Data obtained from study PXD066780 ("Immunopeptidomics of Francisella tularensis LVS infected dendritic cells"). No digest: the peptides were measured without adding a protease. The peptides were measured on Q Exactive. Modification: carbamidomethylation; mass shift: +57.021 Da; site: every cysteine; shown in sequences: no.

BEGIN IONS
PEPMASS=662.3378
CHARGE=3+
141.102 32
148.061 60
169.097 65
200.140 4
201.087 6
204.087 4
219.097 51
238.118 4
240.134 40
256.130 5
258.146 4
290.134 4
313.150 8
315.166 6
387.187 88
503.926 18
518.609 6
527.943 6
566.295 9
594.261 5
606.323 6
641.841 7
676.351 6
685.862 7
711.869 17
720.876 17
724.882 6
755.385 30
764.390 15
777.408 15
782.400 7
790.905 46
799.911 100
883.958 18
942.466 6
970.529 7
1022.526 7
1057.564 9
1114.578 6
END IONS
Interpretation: KADKADKAAASGPASASAPAAE
How sure: 0.99
Modifications: none; Chemical formula: C82H137N25O32; Monoisotopic mass: 1983.9861 Da; Share of listed intensity explained: 87%; Bonds covered: 13 of 21; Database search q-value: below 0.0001; Protein match: Integral membrane protein 2C (Itm2c, Q91VK4); Position in protein: 14-35; Order taken from the database: K1-A2, K4-A10, S15-A16
Fragment matches: 799.911 b18++, 387.187 y4+, 169.097 PA internal, 148.061 y1+, 219.097 y2+, 790.905 b18-H2O++, 240.134 APA internal, 141.102 PA-CO internal, 755.385 b17-H2O++, 883.958 b20++, 720.876 b16++, 711.869 b16-H2O++, 764.390 b17++, 1057.564 b11+, 313.150 ASGP internal, 970.529 b10+, 641.841 b14++, 315.166 b3+, 1114.578 b12+, 201.087 y2-H2O+, 606.323 b13++, 676.351 b15-H2O++, 256.130 PAS internal, 290.134 y3+, 238.118 PAS-H2O internal, 200.140 b2+